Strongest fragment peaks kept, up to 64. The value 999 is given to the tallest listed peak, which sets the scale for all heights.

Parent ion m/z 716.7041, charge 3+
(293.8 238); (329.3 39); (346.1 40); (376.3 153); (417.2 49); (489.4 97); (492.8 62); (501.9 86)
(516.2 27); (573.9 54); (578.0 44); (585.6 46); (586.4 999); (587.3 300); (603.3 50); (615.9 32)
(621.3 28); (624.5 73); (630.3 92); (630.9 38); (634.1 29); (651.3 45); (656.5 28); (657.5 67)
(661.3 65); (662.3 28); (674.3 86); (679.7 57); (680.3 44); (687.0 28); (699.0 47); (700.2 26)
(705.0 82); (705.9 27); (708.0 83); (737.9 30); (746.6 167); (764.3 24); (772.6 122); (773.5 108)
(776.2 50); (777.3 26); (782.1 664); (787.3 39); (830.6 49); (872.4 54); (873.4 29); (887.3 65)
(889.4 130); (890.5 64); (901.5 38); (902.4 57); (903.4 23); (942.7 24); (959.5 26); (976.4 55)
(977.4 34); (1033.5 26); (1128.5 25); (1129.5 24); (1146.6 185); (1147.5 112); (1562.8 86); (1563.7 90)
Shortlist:
- VFNNDADLSGITEDAPLK[TMT6plex] (0.99)
Calculated monoisotopic mass: 2147.0949 Da; Precursor error: -2.1 ppm; Explained intensity: 77%; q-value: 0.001; Source protein: Alpha-1-antiproteinase (Serpina1, P17475); Organism: Rattus norvegicus; Observed mass: 2147.090 Da; Order not shown by the fragments: V1-A6
Marked peaks: 376.3 (y1); 489.4 (y2); 586.4 (y3); 293.8 (y3(2+)); 657.5 (y4); 329.3 (y4(2+)); 772.6 (y5); 901.5 (y6); 501.9 (y7(2+)); 630.3 (y10(2+)); 687.0 (y11(2+)); 661.3 (b6); 776.2 (b7); 889.4 (b8); 976.4 (b9); 1033.5 (b10); 1146.6 (b11); 573.9 (b11(2+)); 624.5 (b12(2+)); 746.6 (b14(2+)); 1562.8 (b15); 782.1 (b15(2+)); 830.6 (b16(2+)); 578.0 (y9-H2O(2+)); 621.3 (y10-H2O(2+)); 872.4 (b8-NH3); 959.5 (b9-NH3); 1128.5 (b11-H2O); 587.3 (y3+i); 662.3 (b6+i); 777.3 (b7+i); 873.4 (b8-NH3+i); 890.5 (b8+i); 977.4 (b9+i); 1147.5 (b11+i); 1563.7 (b15+i)

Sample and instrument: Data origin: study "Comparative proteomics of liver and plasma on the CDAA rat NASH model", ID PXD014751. The biological source of the sample is Rattus norvegicus. Sample details: strain: Han Wistar (RjHan:WI); time: 12 weeks on diet; diet: CDAA and CSAA animals mixed in one TMT plex. The protein sample was treated with trypsin for digestion. The peptide ions were fragmented by CID; the mass spectrometer was Orbitrap Fusion Lumos. Fragments were measured at unit resolution, so match them within 0.5 m/z.